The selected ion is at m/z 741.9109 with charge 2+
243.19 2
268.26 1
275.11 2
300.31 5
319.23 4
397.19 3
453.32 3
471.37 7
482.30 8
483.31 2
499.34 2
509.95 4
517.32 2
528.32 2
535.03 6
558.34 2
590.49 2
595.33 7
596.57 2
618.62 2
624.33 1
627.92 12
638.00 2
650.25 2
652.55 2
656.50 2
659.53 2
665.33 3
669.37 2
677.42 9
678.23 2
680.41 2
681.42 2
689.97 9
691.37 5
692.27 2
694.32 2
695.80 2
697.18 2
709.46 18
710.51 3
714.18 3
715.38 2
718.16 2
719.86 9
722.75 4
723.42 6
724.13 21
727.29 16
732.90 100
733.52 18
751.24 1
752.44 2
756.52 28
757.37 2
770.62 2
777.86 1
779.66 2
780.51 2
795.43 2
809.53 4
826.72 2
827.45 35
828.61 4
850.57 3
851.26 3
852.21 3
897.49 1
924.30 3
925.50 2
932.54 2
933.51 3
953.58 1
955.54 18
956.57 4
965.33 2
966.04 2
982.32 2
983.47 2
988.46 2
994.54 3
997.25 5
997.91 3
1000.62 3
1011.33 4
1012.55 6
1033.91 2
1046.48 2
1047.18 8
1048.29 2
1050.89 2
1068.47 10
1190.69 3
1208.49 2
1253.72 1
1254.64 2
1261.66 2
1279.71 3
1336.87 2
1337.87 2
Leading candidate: EVGELKAPTSPVAGK
Confidence in the match: confident
Other contenders: none
PTMs: none
Calculated monoisotopic mass: 1481.8090 Da
Mass error: -1.2 ppm
Stretches of unproven order: G3-E4, P8-T9, P11-V12, G14-K15
Fragment annotation: y3 at 275.11; b4-18 at 397.19; y5-18 at 453.32; y5 at 471.37; y6 at 558.34; y13^2 at 627.92; y14^2 at 677.42; b7-18 at 709.46; b7 at 727.29; precursor-18^2 at 732.90; y8 at 756.52; y8+i at 757.37; y9-18 at 809.53; y9 at 827.45; y9+i at 828.61; y10 at 955.54; y10+i at 956.57; b10-18 at 994.54; b10 at 1012.55; y11 at 1068.47; b12-18 at 1190.69; b13 at 1279.71

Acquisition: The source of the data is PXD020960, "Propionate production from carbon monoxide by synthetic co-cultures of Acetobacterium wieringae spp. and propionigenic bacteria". Species listed for the study: Acetobacterium wieringae and Anaerotignum neopropionicum DSM 3847. The sample: strain: Acetobacterium wieringae strain JM + Anaerotignum neopropionicum DSM 3847; material: cell pellet; treatment: carbon monoxide with 20 mM acetate; medium: basal medium with 1 mM formate, 0.1 g/L yeast extract, 20 mM acetate, CO/N2/CO2 (50:30:20) headspace; time: day 15; extract: SDS lysate, in-gel trypsin digest; fraction: gel slice 2. Protease for the digest: trypsin. Data were collected with CID fragmentation on LTQ Orbitrap. The fragment scans are low resolution (about ±0.5 m/z).